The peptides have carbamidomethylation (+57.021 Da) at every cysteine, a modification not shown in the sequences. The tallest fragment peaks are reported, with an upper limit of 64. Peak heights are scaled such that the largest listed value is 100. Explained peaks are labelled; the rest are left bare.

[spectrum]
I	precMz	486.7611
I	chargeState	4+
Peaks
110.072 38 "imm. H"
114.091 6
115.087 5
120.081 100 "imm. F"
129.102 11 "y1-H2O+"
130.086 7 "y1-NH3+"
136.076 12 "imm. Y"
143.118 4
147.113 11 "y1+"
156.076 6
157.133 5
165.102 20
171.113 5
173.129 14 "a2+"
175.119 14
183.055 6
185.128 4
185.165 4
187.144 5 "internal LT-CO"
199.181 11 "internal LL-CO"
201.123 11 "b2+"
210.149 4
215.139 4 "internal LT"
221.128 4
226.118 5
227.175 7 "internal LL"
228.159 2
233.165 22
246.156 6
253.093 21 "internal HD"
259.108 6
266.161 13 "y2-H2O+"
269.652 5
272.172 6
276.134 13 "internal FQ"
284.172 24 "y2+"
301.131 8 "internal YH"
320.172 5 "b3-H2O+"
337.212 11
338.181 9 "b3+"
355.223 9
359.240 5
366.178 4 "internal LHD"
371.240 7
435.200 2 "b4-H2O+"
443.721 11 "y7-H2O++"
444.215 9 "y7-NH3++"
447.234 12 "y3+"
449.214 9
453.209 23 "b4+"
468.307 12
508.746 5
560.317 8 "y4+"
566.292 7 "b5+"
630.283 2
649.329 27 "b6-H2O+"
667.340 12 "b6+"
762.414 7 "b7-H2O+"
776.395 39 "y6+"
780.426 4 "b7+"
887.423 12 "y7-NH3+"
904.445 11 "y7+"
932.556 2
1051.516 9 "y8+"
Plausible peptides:
1. SLHDLTLLFQSELYHK (very high)
Chemical formula: C90H138N22O26 | Monoisotopic mass: 1943.0153 Da | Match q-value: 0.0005 | Neutral mass: 1943.015 Da | Residues the ladder does not order: S1-L2, S11-E12

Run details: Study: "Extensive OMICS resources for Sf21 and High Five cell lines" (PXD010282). The study's record names Spodoptera frugiperda and Trichoplusia ni. Conditions of this sample: strain: Sf21; material: cells; extract: tryptic peptides, high pH reversed-phase prefractionated; method: MaxQuant Andromeda peak list, HCD FTMS. Proteins were cut into peptides with trypsin. These are deconvoluted peaks, so an ion of higher charge, the precursor included, can appear at its 1+ m/z.